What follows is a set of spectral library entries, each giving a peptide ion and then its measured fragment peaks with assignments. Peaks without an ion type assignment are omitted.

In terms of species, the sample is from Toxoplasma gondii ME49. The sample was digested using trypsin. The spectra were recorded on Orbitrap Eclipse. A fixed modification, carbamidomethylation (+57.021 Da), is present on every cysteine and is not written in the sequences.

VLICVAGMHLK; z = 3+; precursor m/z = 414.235
86.0962 92 imm. L/I
110.0710 36 imm. H
129.1021 17 y1-H2O
130.0859 9 y1-NH3
133.0428 24 imm. C(cam)
147.1128 14 y1
185.1650 78 a2
199.1806 47 int. LI-CO
213.1601 41 b2
223.1557 11 int. HL-CO
227.1760 11 int. LI
232.1118 64 int. CV-CO
246.1279 10 int. IC-CO
251.1510 23 int. HL
260.1070 18 int. CV
260.1974 15 y2
274.1227 33 int. IC
326.1287 26 int. GMH
326.2438 9 b3
387.2078 8 int. LIC
397.1668 27 int. AGMH
397.2569 34 y3
439.2146 13 int. GMHL
458.2312 8 y8^2+
486.2755 7 b4
528.2968 9 y4
585.3201 44 y5
656.3573 100 y6
755.4251 63 y7
898.4286 8 y8-NH3
915.4554 65 y8
P(correct): 99%

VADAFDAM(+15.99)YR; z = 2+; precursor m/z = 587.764
120.0805 27 imm. F
136.0763 7 imm. Y
143.1176 59 a2
171.1123 56 b2
175.1182 18 y1
258.1082 19 int. ADA
286.1401 74 b3
329.1802 9 a4
357.1778 10 b4
492.2582 29 y4-CH4SO
556.2579 48 y4
607.2846 47 y5-CH4SO
671.2842 87 y5
754.3522 57 y6-CH4SO
818.3523 90 y6
825.3915 46 y7-CH4SO
889.3878 48 y7
940.4164 100 y8-CH4SO
1004.4158 92 y8
1011.4536 38 y9-CH4SO
1075.4526 43 y9
P(correct): 99%

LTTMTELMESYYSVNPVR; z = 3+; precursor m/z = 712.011
136.0753 93 imm. Y
175.1189 23 y1
187.1451 11 a2
197.1293 8 b2-H2O
215.1397 12 b2
298.1777 10 b3-H2O
354.2131 10 y3-NH3
371.2412 34 y3
485.2855 43 y4
584.3553 37 y5
659.3114 13 b6-H2O
671.3842 87 y6
677.3288 12 b6
772.3882 10 b7-H2O
790.3969 12 b7
834.4476 100 y7
997.5125 27 y8
1084.5353 34 y9
1213.5804 17 y10
P(correct): 99%